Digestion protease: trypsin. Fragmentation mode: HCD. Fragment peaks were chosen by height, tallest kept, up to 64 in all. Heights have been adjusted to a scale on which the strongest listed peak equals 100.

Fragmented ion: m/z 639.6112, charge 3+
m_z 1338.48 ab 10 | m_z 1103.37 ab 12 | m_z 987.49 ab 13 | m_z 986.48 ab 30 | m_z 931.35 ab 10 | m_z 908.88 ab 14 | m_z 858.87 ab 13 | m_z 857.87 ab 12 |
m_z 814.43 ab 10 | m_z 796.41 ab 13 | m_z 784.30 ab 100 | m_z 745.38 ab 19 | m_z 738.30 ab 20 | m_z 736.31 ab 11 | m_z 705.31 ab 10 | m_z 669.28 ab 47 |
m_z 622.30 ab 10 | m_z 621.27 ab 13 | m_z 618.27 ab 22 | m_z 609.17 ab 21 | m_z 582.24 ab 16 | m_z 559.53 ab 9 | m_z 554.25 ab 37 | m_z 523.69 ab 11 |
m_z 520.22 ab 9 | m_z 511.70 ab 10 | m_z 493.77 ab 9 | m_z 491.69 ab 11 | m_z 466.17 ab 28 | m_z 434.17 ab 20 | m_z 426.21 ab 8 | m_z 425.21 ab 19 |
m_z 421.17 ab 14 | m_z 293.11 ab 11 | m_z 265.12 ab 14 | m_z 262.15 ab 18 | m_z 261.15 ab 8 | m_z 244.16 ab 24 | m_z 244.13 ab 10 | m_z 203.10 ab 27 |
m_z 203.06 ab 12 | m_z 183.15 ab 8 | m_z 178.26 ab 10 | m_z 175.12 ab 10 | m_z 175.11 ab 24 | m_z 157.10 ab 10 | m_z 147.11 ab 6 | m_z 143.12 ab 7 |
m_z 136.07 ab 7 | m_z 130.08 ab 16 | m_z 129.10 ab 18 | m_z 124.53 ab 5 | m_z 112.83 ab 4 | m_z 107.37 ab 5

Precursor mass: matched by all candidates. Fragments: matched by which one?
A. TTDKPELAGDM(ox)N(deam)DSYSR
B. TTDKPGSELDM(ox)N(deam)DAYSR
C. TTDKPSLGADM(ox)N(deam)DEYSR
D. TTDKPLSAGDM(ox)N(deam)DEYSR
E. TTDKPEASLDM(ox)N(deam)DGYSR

D, i.e. TTDKPLSAGDM(ox)N(deam)DEYSR. b and y ion matches: 6 for A, 6 for B, 13 for C, 15 for D and 6 for E.

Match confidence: 0.99
Ion assignments:
175.12: y1
262.15: y2
425.21: y3
554.25: y4
669.28: y5
784.30: y6
931.35: y7
466.17: y7^2+
523.69: y8^2+
1103.37: y9
736.31: y13^2+
857.87: y15^2+
203.10: b2
814.43: b8
986.48: b10
434.17: y7-CH4SO^2+
491.69: y8-CH4SO^2+
796.41: b8-H2O
738.30: b14-NH3^2+
175.11: a2
618.27: precursor-CH4SO^3+
244.13: internal DK
265.12: internal EY-CO
293.11: internal EY
136.07: imm. Y